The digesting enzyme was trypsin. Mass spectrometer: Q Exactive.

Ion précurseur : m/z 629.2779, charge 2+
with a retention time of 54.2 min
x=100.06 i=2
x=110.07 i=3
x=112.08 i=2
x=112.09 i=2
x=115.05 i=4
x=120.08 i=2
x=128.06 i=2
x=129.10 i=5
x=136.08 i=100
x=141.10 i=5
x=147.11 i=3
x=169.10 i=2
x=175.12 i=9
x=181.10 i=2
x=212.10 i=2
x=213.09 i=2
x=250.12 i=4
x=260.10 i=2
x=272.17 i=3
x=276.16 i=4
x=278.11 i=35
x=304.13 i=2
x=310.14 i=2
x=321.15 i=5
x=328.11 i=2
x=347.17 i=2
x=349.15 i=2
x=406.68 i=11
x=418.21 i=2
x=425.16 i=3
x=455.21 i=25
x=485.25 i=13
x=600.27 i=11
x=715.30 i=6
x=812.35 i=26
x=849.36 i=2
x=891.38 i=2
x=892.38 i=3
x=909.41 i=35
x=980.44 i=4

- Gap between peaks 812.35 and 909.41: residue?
  The spacing of 97.06 matches proline (P), whose residue mass is 97.05.

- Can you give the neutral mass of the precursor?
  Multiplying (m/z − 1.00728) by 2 gives a neutral mass of 1256.541 Da.

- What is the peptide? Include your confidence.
  GGYAPPDDYFR 0.99

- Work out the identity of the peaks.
  - 175.12: y1
- 485.25: y3
- 600.27: y4
- 715.30: y5
- 812.35: y6
- 406.68: y6^2+
- 909.41: y7
- 455.21: y7^2+
- 980.44: y8
- 115.05: b2
- 278.11: b3
- 349.15: b4
- 892.38: y7-17
- 260.10: b3-18
- 250.12: a3
- 321.15: a4
- 141.10: internal AP-28
- 169.10: internal AP
- 213.09: internal PD
- 310.14: internal PPD
- 328.11: internal PDD
- 425.16: internal PPDD
- 112.09: imm(R-17)
- 120.08: imm(F)
- 136.08: imm(Y)

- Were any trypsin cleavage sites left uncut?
  No, none.